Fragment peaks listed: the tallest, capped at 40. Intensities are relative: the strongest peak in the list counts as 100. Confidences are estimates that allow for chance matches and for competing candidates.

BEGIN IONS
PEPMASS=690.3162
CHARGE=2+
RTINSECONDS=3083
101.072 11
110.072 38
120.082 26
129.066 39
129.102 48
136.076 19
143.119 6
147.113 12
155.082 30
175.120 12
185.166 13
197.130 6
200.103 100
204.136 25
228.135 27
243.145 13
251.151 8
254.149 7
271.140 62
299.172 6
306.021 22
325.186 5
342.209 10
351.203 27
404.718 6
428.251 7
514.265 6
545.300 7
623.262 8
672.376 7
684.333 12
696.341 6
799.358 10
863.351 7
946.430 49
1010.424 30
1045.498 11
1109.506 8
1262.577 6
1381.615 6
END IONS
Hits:
#1 GAAAVFDM(ox)SYFGK: 0.99
Precursor mass error: -3.5 ppm; Matched intensity: 68%; Backbone bonds with an ion: 9 of 12; Organism: Homo sapiens; Residues whose order the peaks leave open: G1-A2, D7-S9
Explained peaks:
- 101.072: a2
- 120.082: Imm-F
- 129.066: b2
- 129.102: y1-H2O
- 136.076: Imm-Y
- 147.113: y1
- 200.103: b3
- 204.136: y2
- 243.145: a4
- 271.140: b4
- 351.203: y3
- 514.265: y4
- 684.333: y6-CH4SO
- 799.358: y7-CH4SO
- 863.351: y7
- 946.430: y8-CH4SO
- 1010.424: y8
- 1045.498: y9-CH4SO
- 1109.506: y9

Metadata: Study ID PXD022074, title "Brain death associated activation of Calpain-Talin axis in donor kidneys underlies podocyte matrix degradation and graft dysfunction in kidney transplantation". This one is from Homo sapiens. The sample: run type: fraction series; material: kidney cortex biopsy, pooled; fraction: gel slice 08. enzyme=trypsin. Instrument used: Q Exactive HF.